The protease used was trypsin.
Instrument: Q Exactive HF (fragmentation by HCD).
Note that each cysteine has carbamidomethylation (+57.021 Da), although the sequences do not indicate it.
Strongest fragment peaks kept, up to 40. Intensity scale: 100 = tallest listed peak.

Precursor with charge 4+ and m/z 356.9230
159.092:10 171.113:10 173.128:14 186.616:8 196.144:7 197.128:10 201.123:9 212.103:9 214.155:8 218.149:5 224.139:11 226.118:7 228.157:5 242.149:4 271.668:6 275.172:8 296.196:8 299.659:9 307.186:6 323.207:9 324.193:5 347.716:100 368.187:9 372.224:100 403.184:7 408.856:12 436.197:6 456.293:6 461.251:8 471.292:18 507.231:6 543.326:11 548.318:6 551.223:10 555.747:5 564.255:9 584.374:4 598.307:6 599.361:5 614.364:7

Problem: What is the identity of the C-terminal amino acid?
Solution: Lysine, K.

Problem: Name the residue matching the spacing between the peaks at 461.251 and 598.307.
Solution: Here the gap is 137.056, a match for histidine (H) with its residue mass of 137.059.

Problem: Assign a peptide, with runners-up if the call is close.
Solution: VTPNYDHHGAWK
Confidence in the match: 0.99

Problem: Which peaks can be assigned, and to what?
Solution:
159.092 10 immonium W
171.113 10 unassigned
173.128 14 a2+
186.616 8 unassigned
196.144 7 unassigned
197.128 10 unassigned
201.123 9 b2+
212.103 9 unassigned
214.155 8 unassigned
218.149 5 unassigned
224.139 11 unassigned
226.118 7 unassigned
228.157 5 unassigned
242.149 4 unassigned
271.668 6 unassigned
275.172 8 unassigned
296.196 8 unassigned
299.659 9 y5++
307.186 6 unassigned
323.207 9 unassigned
324.193 5 unassigned
347.716 100 unassigned
368.187 9 y6++
372.224 100 unassigned
403.184 7 unassigned
408.856 12 y10+++
436.197 6 unassigned
456.293 6 unassigned
461.251 8 y4+
471.292 18 unassigned
507.231 6 y8++
543.326 11 unassigned
548.318 6 unassigned
551.223 10 unassigned
555.747 5 y9-NH3++
564.255 9 y9++
584.374 4 unassigned
598.307 6 y5+
599.361 5 unassigned
614.364 7 unassigned

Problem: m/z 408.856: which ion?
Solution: That peak, m/z 408.856, is y10+++: the last 10 residues (PNYDHHGAWK), charge 3+.

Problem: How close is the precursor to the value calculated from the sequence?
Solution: By calculation the m/z is 356.9231, which means an error of -0.3 ppm.